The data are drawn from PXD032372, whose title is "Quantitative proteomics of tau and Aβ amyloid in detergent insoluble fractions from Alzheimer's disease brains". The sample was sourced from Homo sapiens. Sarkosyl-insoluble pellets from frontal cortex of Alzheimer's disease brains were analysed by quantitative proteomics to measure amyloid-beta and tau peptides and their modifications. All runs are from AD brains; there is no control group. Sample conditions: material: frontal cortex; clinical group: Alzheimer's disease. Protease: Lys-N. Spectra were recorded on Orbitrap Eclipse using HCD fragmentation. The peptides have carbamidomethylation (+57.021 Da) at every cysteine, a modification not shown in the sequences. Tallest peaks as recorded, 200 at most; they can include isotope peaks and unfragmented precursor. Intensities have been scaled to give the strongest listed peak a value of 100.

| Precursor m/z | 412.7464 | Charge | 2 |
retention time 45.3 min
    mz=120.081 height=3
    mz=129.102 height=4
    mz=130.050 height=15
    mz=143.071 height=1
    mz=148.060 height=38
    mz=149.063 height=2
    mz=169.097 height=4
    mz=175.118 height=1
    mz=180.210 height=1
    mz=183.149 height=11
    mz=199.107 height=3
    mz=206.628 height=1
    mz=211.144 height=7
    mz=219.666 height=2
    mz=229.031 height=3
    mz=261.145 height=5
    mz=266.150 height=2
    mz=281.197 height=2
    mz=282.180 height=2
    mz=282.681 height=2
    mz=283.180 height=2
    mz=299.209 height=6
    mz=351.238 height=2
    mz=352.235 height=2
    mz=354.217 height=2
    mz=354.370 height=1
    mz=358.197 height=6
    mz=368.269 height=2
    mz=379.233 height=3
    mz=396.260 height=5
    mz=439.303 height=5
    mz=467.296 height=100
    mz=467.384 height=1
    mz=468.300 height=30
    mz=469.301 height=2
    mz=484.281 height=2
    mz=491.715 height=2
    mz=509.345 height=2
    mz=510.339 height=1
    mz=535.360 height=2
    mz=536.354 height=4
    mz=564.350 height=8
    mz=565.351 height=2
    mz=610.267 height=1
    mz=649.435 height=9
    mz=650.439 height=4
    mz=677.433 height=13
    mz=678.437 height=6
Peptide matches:
1. KGLPAPIE - near certain
Chemical formula: C38H65N9O11; Calculated monoisotopic mass: 823.4804 Da; Precursor error: -2.6 ppm; Backbone bonds with an ion: 5 of 7; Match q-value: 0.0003; Source protein: Immunoglobulin heavy constant gamma 2 (IGHG2, P01859); Residues: 205-212; Order taken from the database: K1-L3
Ion assignments: 130.050 [y1-H2O]; 148.060 [y1]; 149.063 [y1 iso1]; 169.097 [b2-NH3]; 183.149 [int. LP-CO]; 211.144 [int. LP]; 261.145 [y2]; 266.150 [int. PAP]; 281.197 [b3-H2O]; 282.180 [b3-NH3]; 282.681 [b6 2+]; 299.209 [b3]; 358.197 [y3]; 379.233 [b4-NH3]; 396.260 [b4]; 439.303 [a5]; 467.296 [b5]; 468.300 [b5 iso1]; 469.301 [b5 iso2]; 536.354 [a6]; 564.350 [b6]; 565.351 [b6 iso1]; 649.435 [a7]; 650.439 [a7 iso1]; 677.433 [b7]; 678.437 [b7 iso1]